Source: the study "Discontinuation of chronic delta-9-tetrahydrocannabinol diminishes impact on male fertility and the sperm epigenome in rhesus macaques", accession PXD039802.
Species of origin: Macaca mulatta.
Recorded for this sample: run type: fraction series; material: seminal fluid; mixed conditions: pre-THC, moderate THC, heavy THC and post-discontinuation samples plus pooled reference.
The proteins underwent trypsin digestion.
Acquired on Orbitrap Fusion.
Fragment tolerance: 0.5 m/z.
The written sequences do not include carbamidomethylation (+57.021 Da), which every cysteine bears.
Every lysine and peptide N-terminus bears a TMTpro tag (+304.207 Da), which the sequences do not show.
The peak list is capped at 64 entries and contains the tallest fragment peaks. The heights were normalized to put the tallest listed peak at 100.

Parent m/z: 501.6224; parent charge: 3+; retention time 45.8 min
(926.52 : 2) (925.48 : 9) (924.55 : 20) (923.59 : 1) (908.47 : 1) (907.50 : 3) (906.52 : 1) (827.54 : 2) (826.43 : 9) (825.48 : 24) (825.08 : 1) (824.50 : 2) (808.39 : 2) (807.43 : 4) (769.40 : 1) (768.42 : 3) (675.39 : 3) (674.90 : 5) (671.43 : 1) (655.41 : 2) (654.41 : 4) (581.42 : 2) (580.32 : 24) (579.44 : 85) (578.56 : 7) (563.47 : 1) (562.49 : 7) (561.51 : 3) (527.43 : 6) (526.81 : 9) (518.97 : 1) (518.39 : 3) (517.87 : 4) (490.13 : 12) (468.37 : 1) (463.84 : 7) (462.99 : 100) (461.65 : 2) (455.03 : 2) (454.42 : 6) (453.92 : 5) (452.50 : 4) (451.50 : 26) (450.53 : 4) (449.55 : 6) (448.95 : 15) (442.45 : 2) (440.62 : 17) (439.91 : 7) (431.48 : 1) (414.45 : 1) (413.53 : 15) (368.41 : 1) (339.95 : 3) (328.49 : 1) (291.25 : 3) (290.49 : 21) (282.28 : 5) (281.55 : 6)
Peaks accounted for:
451.50 y1
579.44 y2
290.49 y2++
339.95 y3++
490.13 y6++
654.41 b3
768.42 b4
825.48 b5
413.53 b5++
924.55 b6
462.99 b6++
526.81 b7++
561.51 y2-H2O
562.49 y2-NH3
807.43 b5-H2O
452.50 y1 M+1
563.47 y2-NH3 M+1
580.32 y2 M+1
655.41 b3 M+1
769.40 b4 M+1
808.39 b5-H2O M+1
826.43 b5 M+1
925.48 b6 M+1
Interpretation: YGENGVQK
Confidence: almost certain
Next best: nothing close
Elemental formula: C54[13C]14H109N13[15N]4O20 | Observed mass: 1501.845 Da